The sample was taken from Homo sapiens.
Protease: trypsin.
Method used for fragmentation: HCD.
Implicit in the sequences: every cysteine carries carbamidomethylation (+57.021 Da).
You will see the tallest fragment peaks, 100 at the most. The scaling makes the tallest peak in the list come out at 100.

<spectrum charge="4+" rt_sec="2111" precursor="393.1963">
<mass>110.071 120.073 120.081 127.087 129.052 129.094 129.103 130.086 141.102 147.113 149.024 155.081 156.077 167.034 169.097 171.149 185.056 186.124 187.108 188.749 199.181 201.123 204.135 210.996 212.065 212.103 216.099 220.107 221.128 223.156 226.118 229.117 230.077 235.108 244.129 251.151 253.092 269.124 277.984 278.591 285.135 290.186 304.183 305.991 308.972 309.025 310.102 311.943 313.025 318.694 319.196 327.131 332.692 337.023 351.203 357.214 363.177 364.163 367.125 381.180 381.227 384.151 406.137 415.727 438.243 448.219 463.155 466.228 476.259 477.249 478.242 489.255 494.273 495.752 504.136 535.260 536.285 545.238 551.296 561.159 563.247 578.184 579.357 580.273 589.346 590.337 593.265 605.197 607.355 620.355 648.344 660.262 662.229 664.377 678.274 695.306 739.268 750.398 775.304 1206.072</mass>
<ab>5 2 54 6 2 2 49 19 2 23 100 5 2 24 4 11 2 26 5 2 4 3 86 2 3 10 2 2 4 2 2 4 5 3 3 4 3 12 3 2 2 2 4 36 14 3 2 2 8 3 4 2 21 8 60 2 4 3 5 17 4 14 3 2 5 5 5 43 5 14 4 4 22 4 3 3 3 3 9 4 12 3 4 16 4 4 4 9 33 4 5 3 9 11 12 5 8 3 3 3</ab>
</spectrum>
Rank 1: KDHLIGPNDNDFGK (0.99)
Error: -1.4 ppm | Intensity explained: 61% | From protein: Zinc finger CCCH domain-containing protein 7A (ZC3H7A, Q8IWR0) | Species: Homo sapiens | Observed mass: 1568.756 Da
Labelled peaks: 147.11 (y1+), 204.14 (y2+), 351.20 (y3+), 466.23 (y4+), 580.27 (y5+), 695.31 (y6+), 244.13 (b2+), 494.27 (b4+), 607.36 (b5+), 304.18 (b5++), 664.38 (b6+), 332.69 (b6++), 438.24 (b8++), 495.75 (b9++), 129.10 (y1-H2O+), 130.09 (y1-NH3+), 186.12 (y2-H2O+), 187.11 (y2-NH3+), 448.22 (y4-H2O+), 563.25 (y5-NH3+), 678.27 (y6-NH3+), 226.12 (b2-H2O+), 363.18 (b3-H2O+), 364.16 (b3-NH3+), 476.26 (b4-H2O+), 477.25 (b4-NH3+), 589.35 (b5-H2O+), 590.34 (b5-NH3+), 127.09 (int GP-CO), 155.08 (int GP), 212.10 (int PN), 223.16 (int HL-CO), 230.08 (int ND), 251.15 (int HL), 253.09 (int DH), 269.12 (int GPN), 327.13 (int PND), 384.15 (int GPND), 110.07 (Imm-H), 120.08 (Imm-F)